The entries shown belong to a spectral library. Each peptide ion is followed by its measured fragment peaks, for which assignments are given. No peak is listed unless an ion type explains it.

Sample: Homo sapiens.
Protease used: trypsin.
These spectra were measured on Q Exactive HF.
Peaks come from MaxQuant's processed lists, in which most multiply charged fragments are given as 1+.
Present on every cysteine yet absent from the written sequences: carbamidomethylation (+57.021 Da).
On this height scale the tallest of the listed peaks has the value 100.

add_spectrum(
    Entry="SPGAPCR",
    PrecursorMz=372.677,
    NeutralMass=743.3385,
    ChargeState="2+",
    peak_list=[
    (560.261,100,"y5"),
    (657.313,75,"y6"),
    (432.202,50,"y3"),
    (157.097,36,"a2"),
    (242.113,18,"b3"),
    (175.119,17,"y1"),
    (185.092,17,"b2"),
    (503.239,16,"y4"),
    (226.118,9,"internal-PGA"),
    (415.175,7,"y3-17"),
    (313.150,6,"b4"),
    (224.103,6,"b3-18"),
    (285.155,5,"a4"),
    (158.092,2,"y1-17"),
    (295.140,2,"b4-18"),
    (112.087,2,"immonium R-17"),
    (167.081,2,"b2-18"),
    (133.043,1,"immonium C(cam)")
]
)
P(correct): 99%

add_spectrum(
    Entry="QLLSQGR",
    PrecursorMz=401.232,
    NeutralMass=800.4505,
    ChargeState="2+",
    peak_list=[
    (560.315,100,"y5"),
    (447.231,90,"y4"),
    (175.119,29,"y1"),
    (214.155,22,"a2"),
    (224.139,20,"b2-18"),
    (360.198,16,"y3"),
    (232.140,15,"y2"),
    (673.398,9,"y6"),
    (101.071,8,"a1"),
    (430.204,6,"y4-17"),
    (242.150,5,"b2"),
    (225.123,5,"b2-17"),
    (199.180,5,"internal-LL-28"),
    (158.092,5,"y1-17"),
    (280.661,5,"y5^2"),
    (173.128,5,"internal-LS-28"),
    (201.123,4,"internal-LS"),
    (542.305,4,"y5-18"),
    (343.172,4,"y3-17"),
    (337.222,4,"b3-18"),
    (338.207,3,"b3-17"),
    (215.114,3,"y2-17"),
    (216.097,3,"internal-SQ"),
    (227.175,3,"internal-LL"),
    (543.288,2,"y5-17"),
    (112.087,2,"immonium R-17"),
    (425.239,2,"b4-17"),
    (183.112,2,"internal-LS-18"),
    (355.233,2,"b3"),
    (215.606,1,"y4-17^2"),
    (157.108,1,"y1-18"),
    (429.220,1,"y4-18")
]
)
P(correct): 99%

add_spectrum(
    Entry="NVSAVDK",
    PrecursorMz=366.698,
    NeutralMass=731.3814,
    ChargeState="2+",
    peak_list=[
    (186.124,100,"a2"),
    (519.277,85,"y5"),
    (262.139,46,"y2"),
    (147.113,21,"y1"),
    (361.208,20,"y3"),
    (169.097,19,"internal-VS-18"),
    (129.102,18,"y1-18"),
    (214.118,15,"b2"),
    (432.245,13,"y4"),
    (159.076,11,"internal-SA"),
    (130.086,10,"y1-17"),
    (244.129,6,"y2-18"),
    (618.345,5,"y6"),
    (373.171,5,"internal-SAVD"),
    (358.184,5,"precursor-17^2"),
    (258.144,4,"internal-VSA"),
    (131.082,3,"internal-SA-28"),
    (286.139,2,"internal-AVD"),
    (501.267,2,"y5-18"),
    (245.113,2,"y2-17"),
    (215.102,2,"internal-VD"),
    (197.092,2,"b2-17"),
    (187.108,2,"internal-VS"),
    (343.197,1,"y3-18"),
    (240.134,1,"internal-VSA-18")
]
)
P(correct): 99%